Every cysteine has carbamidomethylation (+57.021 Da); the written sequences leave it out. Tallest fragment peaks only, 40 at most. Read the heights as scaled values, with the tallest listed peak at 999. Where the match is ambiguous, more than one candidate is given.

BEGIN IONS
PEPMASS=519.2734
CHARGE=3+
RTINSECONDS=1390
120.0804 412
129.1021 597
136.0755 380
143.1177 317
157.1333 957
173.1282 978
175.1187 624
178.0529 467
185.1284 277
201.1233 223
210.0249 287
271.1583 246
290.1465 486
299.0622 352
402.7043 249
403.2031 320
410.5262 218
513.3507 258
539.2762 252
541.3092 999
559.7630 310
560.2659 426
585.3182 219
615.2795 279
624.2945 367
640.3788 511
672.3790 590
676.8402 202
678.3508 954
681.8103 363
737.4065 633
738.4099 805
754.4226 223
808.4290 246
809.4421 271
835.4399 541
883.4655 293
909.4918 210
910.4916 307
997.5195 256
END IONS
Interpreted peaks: y1 +R at 175.1187; y6 at 754.4226; y7 +E at 883.4655; y10^2 +TGK at 585.3182; y12^2 +DA at 678.3508; b2 +TV at 201.1233; a2 at 173.1282
Assignment: TVDATGKEVELTHR
Estimated probability: 90%
Elemental formula: C65H110N20O24
Calculated mass: 1554.8002 Da
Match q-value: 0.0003
Source protein: U4/U6 small nuclear ribonucleoprotein Prp3 (Prpf3, Q922U1)
Position in protein: 264-277
Protein's organism: Mus musculus
Measured neutral mass: 1554.798 Da

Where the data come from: The material is from Mus musculus. Conditions of this sample: material: keratinocytes; genotype: Cre-inducible TurboID-MAP3K1 transgenic. Digestion was done with trypsin. Recorded with HCD fragmentation (instrument: Orbitrap Eclipse).